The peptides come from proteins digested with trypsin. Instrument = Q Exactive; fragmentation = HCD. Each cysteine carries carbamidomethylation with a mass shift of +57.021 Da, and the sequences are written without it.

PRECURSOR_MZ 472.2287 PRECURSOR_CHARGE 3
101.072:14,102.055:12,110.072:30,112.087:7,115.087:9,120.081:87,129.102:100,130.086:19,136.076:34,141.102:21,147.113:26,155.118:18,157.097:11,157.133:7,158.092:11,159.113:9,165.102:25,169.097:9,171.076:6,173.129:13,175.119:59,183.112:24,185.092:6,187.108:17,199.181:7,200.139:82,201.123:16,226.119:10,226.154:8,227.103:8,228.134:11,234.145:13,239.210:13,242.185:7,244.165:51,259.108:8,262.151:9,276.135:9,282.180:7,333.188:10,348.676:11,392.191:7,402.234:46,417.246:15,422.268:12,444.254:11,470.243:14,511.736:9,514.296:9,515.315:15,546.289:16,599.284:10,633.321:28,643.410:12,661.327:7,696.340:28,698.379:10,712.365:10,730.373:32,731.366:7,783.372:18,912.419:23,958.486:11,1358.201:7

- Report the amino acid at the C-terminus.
  Arginine, written R.

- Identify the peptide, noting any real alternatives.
  NIFQESPEHASR
Confidence: 0.99

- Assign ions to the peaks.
  imm. Q 101.072, imm. E 102.055, imm. H 110.072, imm. R-NH3 112.087, imm. F 120.081, y1-NH3+ 158.092, y1+ 175.119, a2+ 200.139, b2+ 228.134, y2+ 262.151, y3+ 333.188, y6++ 348.676, y7++ 392.191, y4+ 470.243, y9-H2O++ 511.736, y5+ 599.284, y6+ 696.340, y7+ 783.372, y8+ 912.419

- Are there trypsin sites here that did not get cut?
  None present.

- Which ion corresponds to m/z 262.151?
  m/z: 262.151 | Ion: y2+ | Description: the last 2 residues (SR), charge 1+

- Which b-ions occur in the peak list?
  b2.